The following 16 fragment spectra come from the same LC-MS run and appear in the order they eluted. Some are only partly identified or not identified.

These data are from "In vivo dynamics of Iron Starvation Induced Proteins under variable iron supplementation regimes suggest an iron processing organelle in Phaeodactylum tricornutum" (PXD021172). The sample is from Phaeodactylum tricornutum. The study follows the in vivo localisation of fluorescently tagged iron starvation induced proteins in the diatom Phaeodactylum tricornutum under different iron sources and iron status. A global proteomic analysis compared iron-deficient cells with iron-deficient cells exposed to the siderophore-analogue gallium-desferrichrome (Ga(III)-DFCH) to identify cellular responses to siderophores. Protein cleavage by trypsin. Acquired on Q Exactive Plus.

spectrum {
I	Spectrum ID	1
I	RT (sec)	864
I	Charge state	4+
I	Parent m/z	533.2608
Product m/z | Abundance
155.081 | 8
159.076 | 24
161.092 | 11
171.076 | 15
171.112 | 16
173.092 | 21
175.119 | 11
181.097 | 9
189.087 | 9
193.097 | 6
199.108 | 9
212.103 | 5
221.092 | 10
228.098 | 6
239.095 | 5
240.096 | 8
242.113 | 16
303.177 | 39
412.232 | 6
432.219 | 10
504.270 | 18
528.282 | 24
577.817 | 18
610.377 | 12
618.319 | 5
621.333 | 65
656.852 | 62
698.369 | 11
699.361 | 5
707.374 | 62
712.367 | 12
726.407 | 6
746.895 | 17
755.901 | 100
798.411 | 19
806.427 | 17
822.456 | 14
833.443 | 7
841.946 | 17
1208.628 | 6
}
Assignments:
610.377: y(5)
822.456: y(7) +PN(+0.98)
618.319: y(18)+++
221.092: b(2) +YG
193.097: a(2)
Shortlist:
1. YGGPGGSASTEDKTPN(+0.98)GHLRK, 55%
Precursor neutral mass: 2129.014 Da

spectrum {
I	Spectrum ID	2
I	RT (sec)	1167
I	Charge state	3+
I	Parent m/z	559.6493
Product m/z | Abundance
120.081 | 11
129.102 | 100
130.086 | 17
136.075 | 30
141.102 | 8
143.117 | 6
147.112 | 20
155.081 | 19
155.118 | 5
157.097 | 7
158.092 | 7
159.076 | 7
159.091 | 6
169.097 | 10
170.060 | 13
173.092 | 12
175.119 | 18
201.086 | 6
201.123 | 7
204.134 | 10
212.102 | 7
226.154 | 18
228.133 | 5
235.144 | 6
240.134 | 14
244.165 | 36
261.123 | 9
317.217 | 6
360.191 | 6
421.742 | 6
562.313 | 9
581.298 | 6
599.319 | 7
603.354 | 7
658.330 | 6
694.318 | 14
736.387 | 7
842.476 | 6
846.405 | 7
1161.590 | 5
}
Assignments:
147.112: y(1) +K
244.165: y(2) +P
603.354: y(5) +PYV
842.476: y(8) +PAA
421.742: y(8)++
562.313: y(11)++ +P(+15.99)PA
201.086: b(2) +AE
129.102: y(1)-H2O
130.086: y(1)-NH3
226.154: y(2)-H2O
173.092: a(2)
240.134: internal APA
360.191: internal PYV
599.319: internal PAAPYV
136.075: immonium Y
Shortlist:
1. AEKPKP(+15.99)PAPAAPYVPK, 20%
2. AEKPKPP(+15.99)APAAPYVPK, 20%
Precursor neutral mass: 1675.926 Da

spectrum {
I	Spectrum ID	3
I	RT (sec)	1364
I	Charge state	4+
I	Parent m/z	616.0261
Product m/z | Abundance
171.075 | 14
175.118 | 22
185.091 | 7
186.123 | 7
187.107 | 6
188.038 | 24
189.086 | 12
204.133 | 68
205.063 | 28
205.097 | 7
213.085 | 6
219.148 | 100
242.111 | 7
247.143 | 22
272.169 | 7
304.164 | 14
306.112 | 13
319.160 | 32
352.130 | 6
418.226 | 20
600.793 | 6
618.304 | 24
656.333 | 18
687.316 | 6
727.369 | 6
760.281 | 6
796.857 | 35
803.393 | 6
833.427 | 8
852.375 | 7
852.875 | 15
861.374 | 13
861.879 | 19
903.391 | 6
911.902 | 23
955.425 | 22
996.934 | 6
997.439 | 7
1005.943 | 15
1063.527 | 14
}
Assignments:
204.133: y(2) +GK
319.160: y(3) +D
418.226: y(4) +V
618.304: y(6) +AE
833.427: y(8) +SK
1063.527: y(10) +TE
600.793: y(11)++ +H
796.857: y(14)++ +GYD(+57.02)
861.374: y(15)++ +E
911.902: y(16)++ +T
955.425: y(17)++ +S
1005.943: y(18)++ +T
247.143: b(2) +VF
304.164: b(3) +G
186.123: y(2)-H2O
187.107: y(2)-NH3
852.375: y(15)-H2O++
852.875: y(15)-NH3++
903.391: y(16)-NH3++
996.934: y(18)-H2O++
997.439: y(18)-NH3++
219.148: a(2)
171.075: internal TS-H2O
189.086: internal TS
205.063: internal GM(+15.99)
205.097: internal FG
306.112: internal GM(+15.99)T
352.130: internal FGM(+15.99)
861.879: y(15)++ isotope
Shortlist:
1. VFGM(+15.99)TSTEGYD(+57.02)HTESKAEVDGK, 55%
2. VFGM(+15.99)TSTEGYDH(+57.02)TESKAEVDGK, 10%
Precursor neutral mass: 2460.075 Da

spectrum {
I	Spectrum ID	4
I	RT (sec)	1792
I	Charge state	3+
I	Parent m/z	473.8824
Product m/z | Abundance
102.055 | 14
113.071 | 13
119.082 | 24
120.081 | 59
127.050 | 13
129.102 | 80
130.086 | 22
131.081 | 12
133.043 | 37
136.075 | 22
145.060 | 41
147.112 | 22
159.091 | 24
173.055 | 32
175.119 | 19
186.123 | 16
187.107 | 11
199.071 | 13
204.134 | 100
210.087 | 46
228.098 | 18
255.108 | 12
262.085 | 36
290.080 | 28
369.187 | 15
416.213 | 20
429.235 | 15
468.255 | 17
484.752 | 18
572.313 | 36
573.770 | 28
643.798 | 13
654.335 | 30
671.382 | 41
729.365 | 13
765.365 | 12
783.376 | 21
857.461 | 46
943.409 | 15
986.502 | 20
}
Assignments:
147.112: y(1) +K
204.134: y(2) +G
416.213: y(4) +PD
572.313: y(5) +R
671.382: y(6) +V
857.461: y(7) +W
429.235: y(7)++
986.502: y(8) +E
573.770: y(9)++ +C(+57.02)
173.055: b(2) +N(+0.98)G
129.102: y(1)-H2O
130.086: y(1)-NH3
186.123: y(2)-H2O
187.107: y(2)-NH3
484.752: y(8)-H2O++
643.798: y(11)-H2O++
145.060: a(2)
262.085: internal TC(+57.02)
290.080: internal C(+57.02)E
369.187: internal RPD
468.255: internal VRPD
102.055: immonium E
133.043: immonium C(cam)
159.091: immonium W
Shortlist:
1. N(+0.98)GTC(+57.02)EWVRPDGK, 95%
Mods: deamidation on N1 and carbamidomethylation on C4
Chemical formula: C59H90N18O21S
Monoisotopic mass: 1418.6249 Da
Precursor mass error: +0.4 ppm
Protein: S-adenosylmethionine synthase (PHATRDRAFT_bd913, B7S466)
Position in protein: 157-168
Precursor neutral mass: 1418.625 Da

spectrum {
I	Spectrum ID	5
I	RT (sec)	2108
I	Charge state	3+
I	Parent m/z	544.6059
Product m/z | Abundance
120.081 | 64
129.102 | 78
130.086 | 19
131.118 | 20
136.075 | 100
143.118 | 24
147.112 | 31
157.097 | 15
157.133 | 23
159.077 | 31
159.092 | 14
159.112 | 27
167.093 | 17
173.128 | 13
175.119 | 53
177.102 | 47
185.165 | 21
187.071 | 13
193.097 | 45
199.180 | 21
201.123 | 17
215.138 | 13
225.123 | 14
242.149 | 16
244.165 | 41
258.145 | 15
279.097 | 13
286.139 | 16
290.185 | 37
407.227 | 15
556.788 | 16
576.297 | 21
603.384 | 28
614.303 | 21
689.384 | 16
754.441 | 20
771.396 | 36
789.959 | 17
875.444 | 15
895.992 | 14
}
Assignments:
175.119: y(1) +R
603.384: y(5)
556.788: y(9)++
614.303: y(10)++ +D
242.149: b(2) +IQ
225.123: b(2)-NH3
136.075: immonium Y
Shortlist:
1. IQYDADEH(+57.02)TLTIR, 20%
2. IQYDADE(+57.02)HTLTIR, 10%
3. IQYDAD(+57.02)EHTLTIR, 5%
Precursor neutral mass: 1630.796 Da

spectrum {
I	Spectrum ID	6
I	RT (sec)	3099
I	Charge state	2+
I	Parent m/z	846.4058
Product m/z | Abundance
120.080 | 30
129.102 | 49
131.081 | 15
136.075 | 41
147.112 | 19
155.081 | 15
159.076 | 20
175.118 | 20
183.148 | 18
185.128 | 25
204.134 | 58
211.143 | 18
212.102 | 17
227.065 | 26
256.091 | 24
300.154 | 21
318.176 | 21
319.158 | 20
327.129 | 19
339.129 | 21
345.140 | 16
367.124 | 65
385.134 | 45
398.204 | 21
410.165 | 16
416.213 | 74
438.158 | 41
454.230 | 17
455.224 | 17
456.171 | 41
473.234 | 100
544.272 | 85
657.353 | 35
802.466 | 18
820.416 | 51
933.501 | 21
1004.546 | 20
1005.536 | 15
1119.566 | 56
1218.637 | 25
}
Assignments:
147.112: y(1) +K
204.134: y(2) +G
319.158: y(3) +N(+0.98)
416.213: y(4) +P
473.234: y(5) +G
544.272: y(6) +A
657.353: y(7) +I
820.416: y(8) +Y
933.501: y(9) +I
1004.546: y(10) +A
1119.566: y(11) +D
1218.637: y(12) +V
129.102: y(1)-H2O
398.204: y(4)-H2O
227.065: b(2)-H2O
385.134: b(4)-H2O
456.171: b(5)-H2O
131.081: internal GT-CO
155.081: internal GP
159.076: internal GT
185.128: internal AI
300.154: internal DAI
327.129: internal GPN(+0.98)G
345.140: internal DGTA
136.075: immonium Y
Shortlist:
1. EDGTAVDAIYIAGPN(+0.98)GK, 90%
Mods: deamidation on N15
Chemical formula: C73H114N18O28
Monoisotopic mass: 1690.8050 Da
Precursor mass error: -4.7 ppm
Protein: Cell surface protein (PTTT1_LOCUS20250, A0A8J9T4P2)
Position in protein: 300-316
Precursor neutral mass: 1690.797 Da

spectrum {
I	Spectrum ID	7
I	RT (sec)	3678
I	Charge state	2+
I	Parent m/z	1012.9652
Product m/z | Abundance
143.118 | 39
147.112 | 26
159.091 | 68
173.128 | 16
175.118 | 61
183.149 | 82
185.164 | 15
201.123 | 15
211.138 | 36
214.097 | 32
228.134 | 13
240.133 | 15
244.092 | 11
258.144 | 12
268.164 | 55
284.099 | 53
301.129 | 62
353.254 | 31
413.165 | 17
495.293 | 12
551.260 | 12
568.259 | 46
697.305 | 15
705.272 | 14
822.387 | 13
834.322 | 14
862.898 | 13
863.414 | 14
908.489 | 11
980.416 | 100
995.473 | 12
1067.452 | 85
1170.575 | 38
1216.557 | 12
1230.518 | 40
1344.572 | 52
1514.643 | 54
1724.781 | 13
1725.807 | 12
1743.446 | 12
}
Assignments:
147.112: y(1) +K
568.259: y(4) +YEE
697.305: y(5) +E
980.416: y(7) +PE(+57.02)
1067.452: y(8) +S
1230.518: y(9) +Y
1344.572: y(10) +N
1514.643: y(12) +GL
1724.781: y(14) +PL
862.898: y(14)++
301.129: b(2) +WN
258.144: y(2)-H2O
284.099: b(2)-NH3
551.260: b(5)-NH3
228.134: internal LN
268.164: internal PLG
413.165: internal PE(+57.02)E
495.293: internal PLGLN
705.272: internal PE(+57.02)EYE
159.091: immonium W
Shortlist:
1. WNPLGLNYSPE(+57.02)EYEEK, 70%
Precursor neutral mass: 2023.916 Da

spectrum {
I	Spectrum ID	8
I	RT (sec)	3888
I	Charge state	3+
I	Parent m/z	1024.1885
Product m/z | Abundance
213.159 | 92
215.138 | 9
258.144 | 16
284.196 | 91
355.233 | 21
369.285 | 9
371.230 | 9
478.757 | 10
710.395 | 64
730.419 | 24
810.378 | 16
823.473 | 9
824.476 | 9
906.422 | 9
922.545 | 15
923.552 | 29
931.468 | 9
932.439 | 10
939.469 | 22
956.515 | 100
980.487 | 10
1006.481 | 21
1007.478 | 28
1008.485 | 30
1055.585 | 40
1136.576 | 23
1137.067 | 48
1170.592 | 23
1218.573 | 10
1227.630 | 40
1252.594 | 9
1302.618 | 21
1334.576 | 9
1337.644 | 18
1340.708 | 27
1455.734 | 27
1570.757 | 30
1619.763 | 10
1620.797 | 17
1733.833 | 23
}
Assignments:
730.419: y(7)
956.515: y(9) +PE
478.757: y(9)++
1055.585: y(10) +V
1170.592: y(11) +D
1227.630: y(12) +G
1340.708: y(13) +I
1455.734: y(14) +D
1570.757: y(15) +N(+0.98)
1733.833: y(16) +Y
931.468: y(17)++ +K
1136.576: y(21)++
1337.644: y(25)++
213.159: b(2) +VL
284.196: b(3) +A
1008.485: b(19)++
258.144: internal EK
Shortlist:
1. VLAIATDDPLAEKYN(+0.98)DIGDVPESVQAGIR, 98%
Mods: deamidation on N15
Chemical formula: C134H216N34O48
Monoisotopic mass: 3069.5506 Da
Precursor mass error: -2.3 ppm
Protein: inorganic diphosphatase (PTTT1_LOCUS15833, A0A8J9S6N0)
Position in protein: 105-133
Precursor neutral mass: 3069.544 Da

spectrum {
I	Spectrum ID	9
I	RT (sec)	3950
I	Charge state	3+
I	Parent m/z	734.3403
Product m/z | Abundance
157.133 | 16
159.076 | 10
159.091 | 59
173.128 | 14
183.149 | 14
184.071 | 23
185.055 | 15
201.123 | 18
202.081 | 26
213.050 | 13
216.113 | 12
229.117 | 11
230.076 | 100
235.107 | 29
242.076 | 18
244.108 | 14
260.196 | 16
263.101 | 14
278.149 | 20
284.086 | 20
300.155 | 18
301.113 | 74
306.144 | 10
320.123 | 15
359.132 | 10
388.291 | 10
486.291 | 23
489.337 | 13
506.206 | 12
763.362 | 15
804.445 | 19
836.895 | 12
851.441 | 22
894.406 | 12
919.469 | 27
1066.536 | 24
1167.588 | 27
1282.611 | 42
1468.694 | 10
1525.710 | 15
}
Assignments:
260.196: y(2) +LK
388.291: y(3) +K
489.337: y(4) +T
804.445: y(6) +E(+57.02)E
919.469: y(7) +D
1066.536: y(8) +F
1167.588: y(9) +T
1282.611: y(10) +D
1468.694: y(11) +W
1525.710: y(12) +G
763.362: y(12)++
836.895: y(13)++ +F
894.406: y(14)++ +D
230.076: b(2) +ND
301.113: b(3) +A
213.050: b(2)-NH3
284.086: b(3)-NH3
202.081: a(2)
201.123: internal ID-CO
216.113: internal GW-CO
229.117: internal ID
235.107: internal DF-CO
244.108: internal GW
263.101: internal DF
300.155: internal DAI
320.123: internal DFG
359.132: internal GWD
159.091: immonium W
Shortlist:
1. NDAIDFGWDTFDE(+57.02)ETKLK, 35%
2. NDAIDFGWDTFDEE(+57.02)TKLK, 35%
Precursor neutral mass: 2199.999 Da

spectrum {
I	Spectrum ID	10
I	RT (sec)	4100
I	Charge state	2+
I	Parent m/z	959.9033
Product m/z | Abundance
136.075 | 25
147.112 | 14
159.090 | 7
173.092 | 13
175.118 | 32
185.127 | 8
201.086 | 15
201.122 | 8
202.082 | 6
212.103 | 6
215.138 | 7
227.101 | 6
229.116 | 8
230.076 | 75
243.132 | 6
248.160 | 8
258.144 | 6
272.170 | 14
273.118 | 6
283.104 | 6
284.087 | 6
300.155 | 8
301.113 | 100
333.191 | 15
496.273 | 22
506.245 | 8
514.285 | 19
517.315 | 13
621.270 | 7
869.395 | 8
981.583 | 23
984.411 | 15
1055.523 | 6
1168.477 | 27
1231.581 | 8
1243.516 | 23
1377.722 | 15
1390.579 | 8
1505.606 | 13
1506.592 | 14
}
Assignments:
147.112: y(1) +K
248.160: y(2) +T
506.245: y(4) +EE
621.270: y(5) +D
984.411: y(8) +DTF
1243.516: y(10) +GW(+15.99)
1390.579: y(11) +F
1505.606: y(12) +D
230.076: b(2) +ND
301.113: b(3) +A
1168.477: y(9)-H2O
283.104: b(3)-H2O
284.087: b(3)-NH3
202.082: a(2)
273.118: a(3)
185.127: internal AI
201.122: internal ID-CO
229.116: internal ID
300.155: internal DAI
159.090: immonium W
Shortlist:
1. NDAIDFGW(+15.99)DTFDEETK, 75%
Precursor neutral mass: 1917.792 Da

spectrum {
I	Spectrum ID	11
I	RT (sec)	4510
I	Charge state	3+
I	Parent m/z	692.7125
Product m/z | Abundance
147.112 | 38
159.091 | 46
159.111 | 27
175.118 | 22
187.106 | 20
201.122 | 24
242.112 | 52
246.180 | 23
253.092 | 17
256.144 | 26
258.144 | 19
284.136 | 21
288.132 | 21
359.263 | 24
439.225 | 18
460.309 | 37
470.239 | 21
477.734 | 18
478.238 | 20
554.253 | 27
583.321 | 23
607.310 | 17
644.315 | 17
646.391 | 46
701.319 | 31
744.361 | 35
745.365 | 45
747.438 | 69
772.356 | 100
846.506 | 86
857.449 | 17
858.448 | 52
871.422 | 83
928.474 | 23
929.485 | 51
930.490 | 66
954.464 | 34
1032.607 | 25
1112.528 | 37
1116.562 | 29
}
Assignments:
147.112: y(1) +K
246.180: y(2) +V
359.263: y(3) +L
460.309: y(4) +T
646.391: y(5) +W
747.438: y(6) +T
846.506: y(7) +V
1032.607: y(9) +SV
439.225: b(4)
554.253: b(5) +D
701.319: b(6) +F
772.356: b(7) +A
871.422: b(8) +V
954.464: b(9)-H2O
477.734: b(9)-H2O++
1112.528: b(11)-H2O
744.361: a(7)
159.111: internal SV-CO
187.106: internal SV
201.122: internal SI
253.092: internal HD
258.144: internal ASV
288.132: internal TW
159.091: immonium W
478.238: b(9)-H2O++ isotope
745.365: a(7) isotope
Shortlist:
1. TSIHDFAVTASVVTWTLVK picked at isotope +1, 99%
Mods: none
Chemical formula: C96H151N23O28
Monoisotopic mass: 2074.1099 Da
Protein: Solute carrier protein 4 family (ptSLC4-1, L8B0B5)
Position in protein: 267-285
Precursor neutral mass: 2075.116 Da (M+1 peak)

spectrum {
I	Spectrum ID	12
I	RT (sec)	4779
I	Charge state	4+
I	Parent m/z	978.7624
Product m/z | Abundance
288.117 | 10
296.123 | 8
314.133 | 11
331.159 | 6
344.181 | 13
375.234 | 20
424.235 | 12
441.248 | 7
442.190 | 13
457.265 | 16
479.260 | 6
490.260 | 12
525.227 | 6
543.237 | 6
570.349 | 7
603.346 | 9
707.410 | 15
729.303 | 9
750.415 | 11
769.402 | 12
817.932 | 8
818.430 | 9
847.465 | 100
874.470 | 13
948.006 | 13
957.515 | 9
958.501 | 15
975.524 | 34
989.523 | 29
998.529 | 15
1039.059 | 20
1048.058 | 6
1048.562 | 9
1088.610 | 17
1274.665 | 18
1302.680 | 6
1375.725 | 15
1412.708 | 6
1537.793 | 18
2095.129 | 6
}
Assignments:
375.234: y(3) +SLR
490.260: y(4) +D
603.346: y(5) +L
750.415: y(6) +F
847.465: y(7) +P
424.235: y(7)++
975.524: y(8) +Q
1088.610: y(9) +I
1274.665: y(11) +GE
1375.725: y(12) +T
958.501: y(17)++
344.181: b(3) +TIE
457.265: b(4) +I
570.349: b(5) +I
707.410: b(6) +H
1537.793: b(13)
769.402: b(13)++
817.932: b(14)++ +P
874.470: b(15)++ +I
948.006: b(16)++ +F
998.529: b(17)++ +T
2095.129: b(18) +V
1048.058: b(18)++
957.515: y(8)-H2O
479.260: y(8)-H2O++
989.523: b(17)-H2O++
1039.059: b(18)-H2O++
288.117: internal TGE
296.123: internal PDT-H2O
314.133: internal PDT
331.159: internal TQT
442.190: internal PDTQ
543.237: internal PDTQT
818.430: b(14)++ isotope
1048.562: b(18)++ isotope
Shortlist:
1. TIEIIHPLDRDAYPIFTVPDTQTGEIQPFLDSLR picked at isotope +1, 95%
Mods: none
Chemical formula: C178H276N44O55
Monoisotopic mass: 3910.0153 Da
Protein: Uncharacterized protein (PTTT1_LOCUS2700, A0A8J9X2N5)
Position in protein: 62-95
Precursor neutral mass: 3911.020 Da (M+1 peak)

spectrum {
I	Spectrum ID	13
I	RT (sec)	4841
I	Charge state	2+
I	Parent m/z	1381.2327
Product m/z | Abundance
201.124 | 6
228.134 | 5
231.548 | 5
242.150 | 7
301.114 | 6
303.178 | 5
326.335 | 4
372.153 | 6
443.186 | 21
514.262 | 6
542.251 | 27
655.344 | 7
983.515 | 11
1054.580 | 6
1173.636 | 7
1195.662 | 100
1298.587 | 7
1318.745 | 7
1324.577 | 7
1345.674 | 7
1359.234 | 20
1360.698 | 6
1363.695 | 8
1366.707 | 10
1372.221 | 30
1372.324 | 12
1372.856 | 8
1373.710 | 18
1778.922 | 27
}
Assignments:
303.178: y(2) +QR
1318.745: y(12)
1778.922: y(16)
1195.662: y(22)++
372.153: b(3) +(+57.02)-AQD
443.186: b(4) +A
542.251: b(5) +V
655.344: b(6) +L
983.515: b(9) +ATR
514.262: a(5)
1372.221: p-H2O++
228.134: internal GGL
242.150: internal LQ
Shortlist:
1. (+57.02)-AQDAVLATRPFSETLQSVFGGLIQR, 40%
Precursor neutral mass: 2760.451 Da

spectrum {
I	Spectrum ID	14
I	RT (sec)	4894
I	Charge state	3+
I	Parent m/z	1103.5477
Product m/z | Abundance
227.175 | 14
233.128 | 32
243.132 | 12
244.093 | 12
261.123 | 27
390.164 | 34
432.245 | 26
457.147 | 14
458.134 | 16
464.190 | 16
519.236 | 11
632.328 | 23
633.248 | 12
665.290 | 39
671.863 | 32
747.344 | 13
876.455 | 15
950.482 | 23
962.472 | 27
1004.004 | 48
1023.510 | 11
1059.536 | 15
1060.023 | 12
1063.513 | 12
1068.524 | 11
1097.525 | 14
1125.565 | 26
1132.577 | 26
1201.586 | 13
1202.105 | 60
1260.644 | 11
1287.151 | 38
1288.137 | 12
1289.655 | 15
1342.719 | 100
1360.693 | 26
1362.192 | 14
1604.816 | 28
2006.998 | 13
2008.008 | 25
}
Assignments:
519.236: y(4)
632.328: y(5) +I
747.344: y(6) +D
962.472: y(8) +SK
1132.577: y(10) +GL
1342.719: y(12) +PL
671.863: y(12)++
1604.816: y(14) +FD
876.455: y(15)++ +F
2006.998: y(18) +PTG
1004.004: y(18)++
1068.524: y(19)++ +E
1059.536: y(19)-H2O++
1060.023: y(19)-NH3++
1097.525: p-H2O+++
233.128: internal PY-CO
243.132: internal EL
244.093: internal EN
261.123: internal PY
390.164: internal PYE
633.248: internal PYENE
665.290: internal PTGFFD
2008.008: y(18) isotope
Shortlist:
1. ASPYENELGVIEPTGFFDPLGLSKDIDQEK, 90%
Mods: none
Chemical formula: C149H226N34O51
Monoisotopic mass: 3307.6136 Da
Precursor mass error: +2.3 ppm
Protein: Protein fucoxanthin chlorophyll a/c protein (PTTT1_LOCUS22645, A0A8J9S671)
Position in protein: 30-59
Precursor neutral mass: 3307.621 Da

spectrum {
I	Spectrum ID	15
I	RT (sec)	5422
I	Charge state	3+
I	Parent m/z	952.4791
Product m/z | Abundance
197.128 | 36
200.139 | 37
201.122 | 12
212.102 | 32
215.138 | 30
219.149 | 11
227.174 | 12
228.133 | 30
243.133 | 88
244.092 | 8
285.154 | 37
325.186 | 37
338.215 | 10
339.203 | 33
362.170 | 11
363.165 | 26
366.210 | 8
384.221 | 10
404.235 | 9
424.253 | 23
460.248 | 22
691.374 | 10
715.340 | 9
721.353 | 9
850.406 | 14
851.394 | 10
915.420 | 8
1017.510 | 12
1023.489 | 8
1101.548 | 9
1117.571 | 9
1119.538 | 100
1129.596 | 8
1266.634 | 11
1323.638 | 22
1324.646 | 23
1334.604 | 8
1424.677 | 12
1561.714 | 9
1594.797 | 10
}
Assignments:
460.248: y(4)
721.353: y(6) +NF
850.406: y(7) +E
1119.538: y(10) +PAT
1266.634: y(11) +F
1323.638: y(12) +G
1424.677: y(13) +T
1594.797: y(15) +GI
362.170: b(3) +VFD
1101.548: y(10)-H2O
1017.510: y(19)-NH3++
219.149: a(2)
1324.646: y(12) isotope
Shortlist:
1. VFDAWGQFPIVGITGFPATENFPSTR picked at isotope +1, 90%
Mods: none
Chemical formula: C135H192N32O37
Monoisotopic mass: 2853.4126 Da
Protein: Uncharacterized protein (PHATRDRAFT_49264, B7GA13)
Position in protein: 398-423
Precursor neutral mass: 2854.415 Da (M+1 peak)

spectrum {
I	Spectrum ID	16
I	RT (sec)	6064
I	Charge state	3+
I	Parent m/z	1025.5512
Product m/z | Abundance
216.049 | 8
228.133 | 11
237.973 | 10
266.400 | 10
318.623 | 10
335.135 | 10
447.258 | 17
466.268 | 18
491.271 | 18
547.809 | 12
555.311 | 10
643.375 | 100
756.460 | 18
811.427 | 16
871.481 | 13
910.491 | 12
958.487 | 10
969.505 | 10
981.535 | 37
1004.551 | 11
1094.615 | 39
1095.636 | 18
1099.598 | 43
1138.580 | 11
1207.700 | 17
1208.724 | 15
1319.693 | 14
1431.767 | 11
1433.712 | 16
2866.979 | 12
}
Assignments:
447.258: y(4)
643.375: y(6) +PV
756.460: y(7) +L
871.481: y(8) +D
1099.598: y(10) +LD
1319.693: y(12) +GY
1433.712: y(13) +N
555.311: b(6)
811.427: b(8) +QQ
910.491: b(9) +V
981.535: b(10) +A
1094.615: b(11) +L
1207.700: b(12) +I
466.268: b(5)-H2O
228.133: internal QV
335.135: internal NGY
Shortlist:
1. SPLSVAQQVALIYTGINGYLDDLPVSNVK, 90%
Mods: none
Chemical formula: C139H224N34O44
Monoisotopic mass: 3073.6336 Da
Precursor mass error: -0.6 ppm
Protein: ATP synthase subunit alpha, chloroplastic (atpA, A0T0F1)
Position in protein: 427-455
Precursor neutral mass: 3073.632 Da